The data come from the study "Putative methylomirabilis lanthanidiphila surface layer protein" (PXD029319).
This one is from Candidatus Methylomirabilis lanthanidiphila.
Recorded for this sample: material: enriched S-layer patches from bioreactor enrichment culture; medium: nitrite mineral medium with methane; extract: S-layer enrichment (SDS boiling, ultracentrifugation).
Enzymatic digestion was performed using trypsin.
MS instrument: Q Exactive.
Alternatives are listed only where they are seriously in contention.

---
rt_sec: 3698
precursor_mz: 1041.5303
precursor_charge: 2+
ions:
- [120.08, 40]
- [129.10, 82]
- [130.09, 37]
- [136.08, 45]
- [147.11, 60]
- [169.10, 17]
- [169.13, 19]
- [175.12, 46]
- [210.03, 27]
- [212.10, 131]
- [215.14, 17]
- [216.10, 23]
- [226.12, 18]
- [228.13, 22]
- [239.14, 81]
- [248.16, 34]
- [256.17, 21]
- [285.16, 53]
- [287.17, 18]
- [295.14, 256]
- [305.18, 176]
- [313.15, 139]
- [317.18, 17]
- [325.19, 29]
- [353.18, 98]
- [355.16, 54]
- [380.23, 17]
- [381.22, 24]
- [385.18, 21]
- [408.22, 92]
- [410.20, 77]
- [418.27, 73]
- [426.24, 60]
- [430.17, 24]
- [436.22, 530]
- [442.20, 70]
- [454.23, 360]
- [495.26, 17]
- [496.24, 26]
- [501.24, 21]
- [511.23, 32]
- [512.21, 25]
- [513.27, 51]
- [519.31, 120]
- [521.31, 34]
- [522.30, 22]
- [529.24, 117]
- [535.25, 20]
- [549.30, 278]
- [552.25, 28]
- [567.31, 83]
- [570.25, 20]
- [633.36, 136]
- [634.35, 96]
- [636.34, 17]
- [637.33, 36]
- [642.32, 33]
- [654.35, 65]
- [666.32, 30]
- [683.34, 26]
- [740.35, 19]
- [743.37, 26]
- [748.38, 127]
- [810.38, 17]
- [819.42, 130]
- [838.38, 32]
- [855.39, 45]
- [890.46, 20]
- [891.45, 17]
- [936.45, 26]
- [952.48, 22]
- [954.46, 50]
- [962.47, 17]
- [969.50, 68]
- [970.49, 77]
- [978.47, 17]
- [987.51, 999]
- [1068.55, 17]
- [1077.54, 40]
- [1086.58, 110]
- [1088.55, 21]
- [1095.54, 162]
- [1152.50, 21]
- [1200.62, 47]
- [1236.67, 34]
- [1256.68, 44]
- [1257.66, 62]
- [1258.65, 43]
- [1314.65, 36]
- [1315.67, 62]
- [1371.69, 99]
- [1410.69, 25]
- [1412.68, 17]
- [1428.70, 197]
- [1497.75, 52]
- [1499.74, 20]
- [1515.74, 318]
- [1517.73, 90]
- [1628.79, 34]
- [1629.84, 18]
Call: (+27.99)-LPNTLSGGGGNVPAADNTLGTK
Posterior probability: 90%
Molecular formula: C87H144N26O33
Precursor mass error: +3.4 ppm
Backbone bonds with an ion: 19 of 21
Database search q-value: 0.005
Measured neutral mass: 2081.046 Da
Residues whose order the peaks leave open: L1-P2
Explained peaks: 147.11 -> y1; 248.16 -> y2; 305.18 -> y3; 418.27 -> y4; 519.31 -> y5; 633.36 -> y6; 748.38 -> y7; 819.42 -> y8; 890.46 -> y9; 987.51 -> y10; 1086.58 -> y11; 1200.62 -> y12; 1314.65 -> y14; 1371.69 -> y15; 1428.70 -> y16; 1515.74 -> y17; 239.14 -> b2; 353.18 -> b3; 454.23 -> b4; 567.31 -> b5; 654.35 -> b6; 1095.54 -> b12; 129.10 -> y1-H2O; 130.09 -> y1-NH3; 287.17 -> y3-H2O; 969.50 -> y10-H2O; 970.49 -> y10-NH3; 1410.69 -> y16-H2O; 962.47 -> y21-NH3++; 436.22 -> b4-H2O; 549.30 -> b5-H2O; 636.34 -> b6-H2O; 978.47 -> b11-H2O; 1077.54 -> b12-H2O; 325.19 -> a3; 426.24 -> a4; 169.10 -> int PA; 212.10 -> int PN; 215.14 -> int TL; 216.10 -> int NT; 295.14 -> int PNT-H2O; 313.15 -> int PNT; 355.16 -> int PAAD; 513.27 -> int PNTLS; 570.25 -> int PAADNT